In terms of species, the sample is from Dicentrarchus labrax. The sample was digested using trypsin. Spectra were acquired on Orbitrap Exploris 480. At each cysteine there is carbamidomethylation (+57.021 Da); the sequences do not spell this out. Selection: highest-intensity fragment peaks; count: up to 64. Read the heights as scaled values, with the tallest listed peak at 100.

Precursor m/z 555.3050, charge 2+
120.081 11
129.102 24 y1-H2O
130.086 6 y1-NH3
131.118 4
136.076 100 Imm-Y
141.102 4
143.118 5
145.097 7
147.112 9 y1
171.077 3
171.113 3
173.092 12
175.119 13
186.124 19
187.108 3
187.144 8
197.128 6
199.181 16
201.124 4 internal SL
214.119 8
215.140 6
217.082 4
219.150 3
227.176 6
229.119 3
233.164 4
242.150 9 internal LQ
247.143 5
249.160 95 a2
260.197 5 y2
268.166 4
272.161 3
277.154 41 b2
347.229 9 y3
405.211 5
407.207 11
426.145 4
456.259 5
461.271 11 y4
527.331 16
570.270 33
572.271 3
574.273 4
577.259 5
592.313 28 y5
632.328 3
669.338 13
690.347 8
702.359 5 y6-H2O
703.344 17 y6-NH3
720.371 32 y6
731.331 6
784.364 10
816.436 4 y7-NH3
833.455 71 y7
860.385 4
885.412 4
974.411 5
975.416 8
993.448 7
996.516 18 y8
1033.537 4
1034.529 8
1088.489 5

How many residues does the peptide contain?
Number of residues: 9.

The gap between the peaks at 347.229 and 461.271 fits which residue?
gap=114.042; residue=asparagine (N); residue mass=114.043

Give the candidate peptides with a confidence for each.
LYLQMNSLK (near certain)
Probable co-eluting peptide: KFEDGLSTDVYTMR [z=3] - y1 175.119, b3 405.211, y3 407.207, y4 570.270, b5 577.259, y5 669.338, b6 690.347, y6 784.364, y7 885.412, b9 993.448